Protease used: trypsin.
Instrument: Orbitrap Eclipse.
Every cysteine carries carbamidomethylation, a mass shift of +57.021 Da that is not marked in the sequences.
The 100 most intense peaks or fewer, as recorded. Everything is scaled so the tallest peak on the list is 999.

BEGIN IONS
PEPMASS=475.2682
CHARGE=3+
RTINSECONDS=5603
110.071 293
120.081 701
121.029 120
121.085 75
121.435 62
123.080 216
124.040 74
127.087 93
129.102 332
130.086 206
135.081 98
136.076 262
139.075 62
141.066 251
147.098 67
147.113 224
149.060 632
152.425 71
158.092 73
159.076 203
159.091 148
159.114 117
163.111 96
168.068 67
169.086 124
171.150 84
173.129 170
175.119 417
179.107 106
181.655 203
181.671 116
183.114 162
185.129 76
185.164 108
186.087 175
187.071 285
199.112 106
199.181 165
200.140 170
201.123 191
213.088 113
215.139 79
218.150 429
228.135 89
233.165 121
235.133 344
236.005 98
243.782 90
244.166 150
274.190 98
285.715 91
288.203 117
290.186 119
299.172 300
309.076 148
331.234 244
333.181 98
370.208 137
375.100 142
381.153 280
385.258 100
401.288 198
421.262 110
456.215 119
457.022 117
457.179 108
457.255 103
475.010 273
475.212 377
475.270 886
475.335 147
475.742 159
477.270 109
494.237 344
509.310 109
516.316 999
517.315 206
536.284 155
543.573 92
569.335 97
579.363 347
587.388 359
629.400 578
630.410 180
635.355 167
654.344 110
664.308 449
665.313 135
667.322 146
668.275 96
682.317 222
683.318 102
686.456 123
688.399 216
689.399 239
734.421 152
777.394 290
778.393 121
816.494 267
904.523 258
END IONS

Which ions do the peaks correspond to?
m/z 147.113: y1
m/z 218.150: y2
m/z 331.234: y3
m/z 516.316: y5
m/z 629.400: y6
m/z 381.153: b3
m/z 494.237: b4
m/z 682.317: b6
m/z 129.102: y1-H2O
m/z 130.086: y1-NH3
m/z 200.140: y2-H2O
m/z 201.123: y2-NH3
m/z 664.308: b6-H2O
m/z 777.394: b7-H2O
m/z 475.270: precursor³⁺
m/z 299.172: int LGQ
m/z 370.208: int GQLA
m/z 110.071: H immonium
m/z 665.313: b6-H2O isotope
m/z 683.318: b6 isotope
m/z 778.393: b7-H2O isotope

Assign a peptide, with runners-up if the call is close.
  NEHITSLLGQLAK, confident

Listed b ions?
b3, b4 and b6.